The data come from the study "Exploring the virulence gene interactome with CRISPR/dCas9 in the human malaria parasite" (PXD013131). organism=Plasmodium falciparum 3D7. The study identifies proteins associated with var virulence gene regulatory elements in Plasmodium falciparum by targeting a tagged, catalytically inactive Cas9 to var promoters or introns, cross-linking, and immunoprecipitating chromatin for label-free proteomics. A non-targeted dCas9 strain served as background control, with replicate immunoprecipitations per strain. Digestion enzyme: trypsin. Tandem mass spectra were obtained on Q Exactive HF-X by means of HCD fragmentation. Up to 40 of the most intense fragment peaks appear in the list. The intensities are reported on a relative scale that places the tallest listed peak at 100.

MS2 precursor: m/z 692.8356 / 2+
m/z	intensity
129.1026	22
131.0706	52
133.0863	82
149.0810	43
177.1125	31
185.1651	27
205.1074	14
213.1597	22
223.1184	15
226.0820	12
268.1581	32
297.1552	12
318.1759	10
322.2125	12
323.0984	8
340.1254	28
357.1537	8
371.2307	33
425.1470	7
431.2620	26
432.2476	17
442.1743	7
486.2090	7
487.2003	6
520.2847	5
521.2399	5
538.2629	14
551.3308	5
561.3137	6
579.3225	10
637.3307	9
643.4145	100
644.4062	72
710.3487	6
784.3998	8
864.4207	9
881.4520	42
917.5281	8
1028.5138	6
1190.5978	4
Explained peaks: 538.2629 y4; 637.3307 y5; 784.3998 y6; 881.4520 y7; 1028.5138 y8; 357.1537 b3; 129.1026 y1-H2O; 521.2399 y4-NH3; 864.4207 y7-NH3; 226.0820 b2-NH3; 340.1254 b3-NH3; 486.2090 b4-H2O
Best candidate: QNNFPFVNNYK (99%)
Modifications: none; Theoretical neutral mass: 1383.6571 Da; Backbone bonds with an ion: 5 of 10; Protein: Uncharacterized protein (PF3D7_0813400, C0H4U5); Location: 493-503; Precursor neutral mass: 1383.657 Da